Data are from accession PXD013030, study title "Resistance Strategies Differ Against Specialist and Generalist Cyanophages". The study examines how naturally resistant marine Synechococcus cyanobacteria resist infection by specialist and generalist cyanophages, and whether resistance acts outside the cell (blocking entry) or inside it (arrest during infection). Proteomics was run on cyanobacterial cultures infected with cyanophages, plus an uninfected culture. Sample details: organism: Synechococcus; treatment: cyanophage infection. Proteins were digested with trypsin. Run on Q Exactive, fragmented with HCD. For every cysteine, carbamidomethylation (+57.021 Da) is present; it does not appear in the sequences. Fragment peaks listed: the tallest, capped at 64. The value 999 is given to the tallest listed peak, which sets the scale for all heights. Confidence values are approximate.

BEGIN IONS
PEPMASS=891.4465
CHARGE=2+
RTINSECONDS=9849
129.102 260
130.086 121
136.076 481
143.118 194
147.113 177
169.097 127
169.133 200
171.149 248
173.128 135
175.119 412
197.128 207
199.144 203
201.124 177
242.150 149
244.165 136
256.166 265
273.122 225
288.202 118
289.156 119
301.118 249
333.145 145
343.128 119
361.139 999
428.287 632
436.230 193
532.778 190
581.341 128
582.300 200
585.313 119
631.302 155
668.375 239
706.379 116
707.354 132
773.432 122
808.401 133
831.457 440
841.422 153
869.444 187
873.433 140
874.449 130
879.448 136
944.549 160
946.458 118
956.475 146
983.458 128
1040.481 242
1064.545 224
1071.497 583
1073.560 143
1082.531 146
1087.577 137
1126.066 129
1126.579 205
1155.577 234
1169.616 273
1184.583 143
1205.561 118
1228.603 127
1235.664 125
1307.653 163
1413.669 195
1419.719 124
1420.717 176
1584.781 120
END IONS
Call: VVGLDNLN(+0.98)SYYDPALK, very strong
Molecular formula: C81H124N18O27
Theoretical neutral mass: 1780.8883 Da
Error: -5.5 ppm
Matched intensity: 29%
Bonds covered: 10 of 15
Fragment matches: 147.11 [y1] | 428.29 [y4] | 706.38 [y6] | 869.44 [y7] | 956.48 [y8] | 1071.50 [y9] | 1184.58 [y10] | 1413.67 [y12] | 199.14 [b2] | 256.17 [b3] | 129.10 [y1-H2O] | 130.09 [y1-NH3] | 171.15 [a2] | 136.08 [immonium Y]